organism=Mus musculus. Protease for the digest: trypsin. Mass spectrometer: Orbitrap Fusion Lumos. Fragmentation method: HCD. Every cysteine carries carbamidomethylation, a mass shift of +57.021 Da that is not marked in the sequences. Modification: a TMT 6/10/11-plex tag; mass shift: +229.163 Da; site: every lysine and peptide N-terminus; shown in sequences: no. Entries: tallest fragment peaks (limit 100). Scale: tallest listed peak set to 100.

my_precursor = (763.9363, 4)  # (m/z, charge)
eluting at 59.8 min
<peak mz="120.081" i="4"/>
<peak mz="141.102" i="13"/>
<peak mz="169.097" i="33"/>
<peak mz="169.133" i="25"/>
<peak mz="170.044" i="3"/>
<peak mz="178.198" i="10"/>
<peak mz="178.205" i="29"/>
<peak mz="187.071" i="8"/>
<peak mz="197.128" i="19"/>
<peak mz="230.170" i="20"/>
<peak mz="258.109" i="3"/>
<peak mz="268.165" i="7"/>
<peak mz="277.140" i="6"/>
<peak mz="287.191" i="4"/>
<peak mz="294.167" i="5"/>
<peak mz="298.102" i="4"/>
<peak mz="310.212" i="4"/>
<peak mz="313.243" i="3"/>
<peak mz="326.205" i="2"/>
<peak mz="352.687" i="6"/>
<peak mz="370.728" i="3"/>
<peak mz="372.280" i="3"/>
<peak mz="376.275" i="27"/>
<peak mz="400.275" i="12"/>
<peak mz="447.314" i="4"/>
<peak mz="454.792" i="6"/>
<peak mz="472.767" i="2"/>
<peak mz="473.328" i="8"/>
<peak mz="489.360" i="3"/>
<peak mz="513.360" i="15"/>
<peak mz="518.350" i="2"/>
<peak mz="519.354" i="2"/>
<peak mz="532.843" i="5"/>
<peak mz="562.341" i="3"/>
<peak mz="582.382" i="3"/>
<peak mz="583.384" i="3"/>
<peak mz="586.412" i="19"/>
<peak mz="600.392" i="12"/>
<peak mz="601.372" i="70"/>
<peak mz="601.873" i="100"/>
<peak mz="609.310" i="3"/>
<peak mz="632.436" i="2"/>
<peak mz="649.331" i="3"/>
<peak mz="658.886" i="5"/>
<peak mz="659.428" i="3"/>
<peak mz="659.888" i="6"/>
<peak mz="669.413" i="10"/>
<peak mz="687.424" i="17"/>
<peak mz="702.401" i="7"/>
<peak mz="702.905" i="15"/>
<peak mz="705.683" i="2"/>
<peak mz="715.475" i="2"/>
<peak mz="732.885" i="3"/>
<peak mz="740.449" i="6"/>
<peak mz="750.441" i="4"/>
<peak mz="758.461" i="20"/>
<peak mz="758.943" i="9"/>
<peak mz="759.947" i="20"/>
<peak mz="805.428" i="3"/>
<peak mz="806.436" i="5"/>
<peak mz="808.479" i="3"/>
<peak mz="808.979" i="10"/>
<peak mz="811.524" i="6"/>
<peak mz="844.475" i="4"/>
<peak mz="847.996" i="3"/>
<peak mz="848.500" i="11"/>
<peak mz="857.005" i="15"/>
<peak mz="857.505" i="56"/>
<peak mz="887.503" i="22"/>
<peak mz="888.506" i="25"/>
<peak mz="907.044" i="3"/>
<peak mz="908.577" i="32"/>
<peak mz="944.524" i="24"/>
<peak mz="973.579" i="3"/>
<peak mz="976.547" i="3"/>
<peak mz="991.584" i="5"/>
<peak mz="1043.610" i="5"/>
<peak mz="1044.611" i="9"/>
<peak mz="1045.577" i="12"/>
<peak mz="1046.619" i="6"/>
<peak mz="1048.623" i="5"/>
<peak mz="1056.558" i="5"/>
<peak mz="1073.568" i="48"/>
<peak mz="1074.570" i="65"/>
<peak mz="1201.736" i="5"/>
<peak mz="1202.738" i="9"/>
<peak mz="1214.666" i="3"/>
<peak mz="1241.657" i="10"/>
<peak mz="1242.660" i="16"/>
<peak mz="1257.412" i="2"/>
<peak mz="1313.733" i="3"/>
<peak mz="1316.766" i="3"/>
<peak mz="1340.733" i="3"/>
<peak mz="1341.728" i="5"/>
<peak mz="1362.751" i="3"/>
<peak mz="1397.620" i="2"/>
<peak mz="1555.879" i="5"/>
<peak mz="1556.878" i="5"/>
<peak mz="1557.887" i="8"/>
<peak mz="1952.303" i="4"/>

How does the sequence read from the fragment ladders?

Precursor m/z 763.9363, charge 4+, neutral mass 3051.716 Da.

Here is the y series, read from the C-terminus and starting from water plus a proton (19.018):
y1 376.275: +357.257 = K(+229.16)
y2 489.360: +113.085 = L/I
y3 586.412: +97.052 = P
y5 811.524: +225.112 = maybe P + Q; order not shown
y6 908.577: +97.053 = P
y8 1201.736: +293.159 = maybe H + R; order not shown
y9 1316.766: +115.030 = a mass that would fit D
From the last y ion up to MH+: 1735.96 = an unread stretch

b series, N-terminal end first, starting from the mass of a proton (1.007):
b1 287.191: +286.184 = G with the terminal +229.16
b2 400.275: +113.084 = L/I
b3 513.360: +113.085 = L/I
b4 600.392: +87.032 = S
b5 687.424: +87.032 = S
b6 758.461: +71.037 = A
b7 887.503: +129.042 = E
b8 944.524: +57.021 = G
b9 1073.568: +129.044 = E
b11 1241.657: +168.089 = maybe A + P; order not shown
b12 1340.733: +99.076 = V

From b 1340.733, y 1316.766 and the neutral mass: 396.23 = an unread stretch

The steps fix GLLSSAEGE[168.089]V[396.23][115.030][293.159]P[225.112]PLK, where a mass stands for residues that they leave open. I and L are not distinguished.

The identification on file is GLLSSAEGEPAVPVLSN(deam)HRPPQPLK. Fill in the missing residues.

168.089 Da is PA, whose residues add up to 168.090.
396.23 Da is PVLS, whose residues add up to 396.237.
115.030 Da is N(deam), whose residues add up to 115.027.
293.159 Da is HR, whose residues add up to 293.160.
225.112 Da is PQ, whose residues add up to 225.111.
Calculated mass 3051.712 Da; observed 3051.716 Da.

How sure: confident
Ions assigned: y(1) = 376.28, y(2) = 489.36, y(3) = 586.41, y(5) = 811.52, y(6) = 908.58, y(6)^2 = 454.79, y(7)^2 = 532.84, y(8) = 1201.74, y(8)^2 = 601.37, y(9) = 1316.77, y(9)^2 = 658.89, y(10)^2 = 702.40, y(11)^2 = 758.94, y(12)^2 = 808.48, y(13)^2 = 857.01, b(1) = 287.19, b(2) = 400.28, b(3) = 513.36, b(4) = 600.39, b(5) = 687.42, b(6) = 758.46, b(7) = 887.50, b(8) = 944.52, b(9) = 1073.57, b(11) = 1241.66, b(12) = 1340.73, y(13)-H2O^2 = 848.00, b(4)-H2O = 582.38, b(5)-H2O = 669.41, b(6)-H2O = 740.45, a(2) = 372.28, a(5) = 659.43, a(9) = 1045.58, int. AEG = 258.11, int. PAV = 268.17, int. PVL = 310.21, int. PVLSN(deam)H = 649.33, intact tag = 230.17, y(8)^2 13C = 601.87, b(11) 13C = 1242.66